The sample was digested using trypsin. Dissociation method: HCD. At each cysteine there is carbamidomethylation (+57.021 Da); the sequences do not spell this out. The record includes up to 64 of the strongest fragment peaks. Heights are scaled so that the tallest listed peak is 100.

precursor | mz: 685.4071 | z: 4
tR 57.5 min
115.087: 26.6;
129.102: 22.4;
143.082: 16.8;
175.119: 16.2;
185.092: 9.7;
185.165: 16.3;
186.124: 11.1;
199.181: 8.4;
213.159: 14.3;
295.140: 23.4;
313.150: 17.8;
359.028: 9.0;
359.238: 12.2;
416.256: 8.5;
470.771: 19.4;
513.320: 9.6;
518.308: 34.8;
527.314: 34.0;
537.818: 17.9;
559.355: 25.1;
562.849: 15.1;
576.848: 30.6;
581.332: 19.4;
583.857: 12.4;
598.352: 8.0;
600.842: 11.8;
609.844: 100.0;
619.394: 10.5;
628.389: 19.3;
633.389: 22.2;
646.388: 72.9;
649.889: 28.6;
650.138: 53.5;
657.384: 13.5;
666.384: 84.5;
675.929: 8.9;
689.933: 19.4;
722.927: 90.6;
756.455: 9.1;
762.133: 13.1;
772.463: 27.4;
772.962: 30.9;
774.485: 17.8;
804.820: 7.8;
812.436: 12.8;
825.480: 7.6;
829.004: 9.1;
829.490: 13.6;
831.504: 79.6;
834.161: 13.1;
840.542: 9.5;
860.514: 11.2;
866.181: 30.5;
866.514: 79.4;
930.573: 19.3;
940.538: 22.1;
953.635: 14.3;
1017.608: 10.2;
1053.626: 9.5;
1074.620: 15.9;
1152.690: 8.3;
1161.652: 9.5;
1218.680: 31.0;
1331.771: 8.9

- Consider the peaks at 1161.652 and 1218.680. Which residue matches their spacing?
  Difference 57.028, in line with glycine (G) (residue mass 57.021).

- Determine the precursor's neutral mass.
  2737.599 Da, obtained as 4 × (m/z − 1.00728).

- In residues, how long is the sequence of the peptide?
  27 residues long.

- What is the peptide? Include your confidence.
  AAPSQPRVFKLVLLGSGSVGKSSLALR (0.99)

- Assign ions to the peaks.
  [(115.087, "a2"), (143.082, "b2"), (175.119, "y1"), (185.092, "int(PS)"), (185.165, "int(LV-CO)"), (186.124, "int(GK)"), (213.159, "int(LV)"), (295.140, "int(PSQ-H2O)"), (313.150, "int(PSQ)"), (359.238, "y3"), (416.256, "y8 2+"), (537.818, "y11 2+"), (559.355, "y5"), (581.332, "y12 2+"), (598.352, "b11 2+"), (600.842, "y13-H2O 2+"), (609.844, "y13 2+"), (628.389, "int(PRVFK)"), (646.388, "y6"), (649.889, "y25 4+"), (650.138, "y25 4+ iso1"), (657.384, "y14-H2O 2+"), (666.384, "y14 2+"), (722.927, "y15 2+"), (762.133, "y22 3+"), (772.463, "y16 2+"), (772.962, "y16 2+ iso1"), (774.485, "y7"), (804.820, "y23 3+"), (829.004, "y17 2+"), (831.504, "y8"), (866.181, "y25 3+"), (866.514, "y25 3+ iso1"), (930.573, "y9"), (1017.608, "y10"), (1074.620, "y11"), (1161.652, "y12"), (1218.680, "y13"), (1331.771, "y14")]